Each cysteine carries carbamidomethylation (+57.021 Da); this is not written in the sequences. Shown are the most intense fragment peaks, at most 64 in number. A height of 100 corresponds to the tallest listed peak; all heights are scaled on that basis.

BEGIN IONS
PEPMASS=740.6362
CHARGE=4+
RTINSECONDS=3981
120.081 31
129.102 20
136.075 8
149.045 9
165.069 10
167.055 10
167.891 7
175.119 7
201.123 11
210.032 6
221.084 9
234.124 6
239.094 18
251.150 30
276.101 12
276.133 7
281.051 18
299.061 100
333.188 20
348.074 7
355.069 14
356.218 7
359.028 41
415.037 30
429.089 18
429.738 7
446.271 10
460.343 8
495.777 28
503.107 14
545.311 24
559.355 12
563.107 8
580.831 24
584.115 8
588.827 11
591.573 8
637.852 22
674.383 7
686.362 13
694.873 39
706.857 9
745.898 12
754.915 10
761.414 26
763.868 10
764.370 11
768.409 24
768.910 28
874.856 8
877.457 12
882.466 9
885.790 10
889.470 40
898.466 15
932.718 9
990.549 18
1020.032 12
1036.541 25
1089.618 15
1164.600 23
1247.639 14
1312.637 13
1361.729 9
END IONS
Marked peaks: 175.119 [y1]; 333.188 [y3]; 446.271 [y4]; 559.355 [y5]; 674.383 [y6]; 761.414 [y7]; 889.470 [y8]; 1036.541 [y9]; 1164.600 [y10]; 251.150 [b2]; 990.549 [b10]; 495.777 [b10^2]; 1089.618 [b11]; 545.311 [b11^2]; 580.831 [b12^2]; 637.852 [b13^2]; 694.873 [b14^2]; 768.409 [b15^2]; 898.466 [b17^2]; 1247.639 [y11-CH4SO]; 686.362 [b14-NH3^2]; 276.101 [M(ox)Q internal]; 276.133 [QF internal]; 120.081 [imm. F]; 768.910 [b15^2 M+1]
ID: LHALRVDGGAVANNFLM(ox)QFQSDILGTR, 0.99
Molecular formula: C129H207N39O39S | Calculated mass: 2958.5134 Da | Error: +0.8 ppm | Matched intensity: 49% | Bonds covered: 16 of 26 | From protein: Glycerol kinase (glpK, P0A6F4) | Protein positions: 404-430 | Neutral mass: 2958.516 Da

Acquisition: The biological material was derived from Escherichia coli. Sample details: material: Fanconi anaemia monoubiquitin ligase complex; extract: SCX fractionation; fraction: SCX 25 to 28. The digestion used trypsin. These spectra were measured on Q Exactive.